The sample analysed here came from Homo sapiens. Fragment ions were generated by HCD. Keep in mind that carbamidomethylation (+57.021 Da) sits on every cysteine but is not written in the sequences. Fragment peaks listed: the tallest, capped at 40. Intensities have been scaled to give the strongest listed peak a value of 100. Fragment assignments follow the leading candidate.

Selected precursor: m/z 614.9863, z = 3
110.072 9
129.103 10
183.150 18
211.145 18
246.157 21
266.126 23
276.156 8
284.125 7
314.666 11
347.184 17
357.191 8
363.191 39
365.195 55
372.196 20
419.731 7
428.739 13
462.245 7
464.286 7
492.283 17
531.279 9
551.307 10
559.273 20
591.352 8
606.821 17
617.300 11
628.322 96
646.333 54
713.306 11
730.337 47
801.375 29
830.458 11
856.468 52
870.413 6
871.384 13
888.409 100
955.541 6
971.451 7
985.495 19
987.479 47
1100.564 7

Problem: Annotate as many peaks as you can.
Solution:
* 276.156 = y2 +EK
* 559.273 = y5 +PGE
* 730.337 = y7 +NG
* 801.375 = y8 +A
* 888.409 = y9 +S
* 987.479 = y10 +V
* 1100.564 = y11 +L
* 266.126 = b2 +HQ
* 365.195 = b3 +V
* 462.245 = b4 +P
* 646.333 = b6 +PS
* 372.196 = b7^2+ +P
* 856.468 = b8 +L
* 428.739 = b8^2+
* 955.541 = b9 +V
* 129.103 = y1-18
* 713.306 = y7-17
* 871.384 = y9-17
* 347.184 = b3-18
* 628.322 = b6-18
* 314.666 = b6-18^2+
* 363.191 = b7-18^2+
* 419.731 = b8-18^2+
* 183.150 = internal PL-28
* 211.145 = internal PL
* 284.125 = internal PGE
* 492.283 = internal PPSPL
* 591.352 = internal PPSPLV
* 110.072 = imm(H)

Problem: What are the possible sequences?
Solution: {"HQVPPSPLVSANGPGEEK": 0.99}

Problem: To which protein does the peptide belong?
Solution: Homer protein homolog 3 (HOMER3, Q9NSC5), residues 136 to 153.

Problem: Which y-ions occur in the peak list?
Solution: y2, y5, y7, y8, y9, y10 and y11.

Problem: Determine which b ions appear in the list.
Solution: b2, b3, b4, b6, b7, b8 and b9.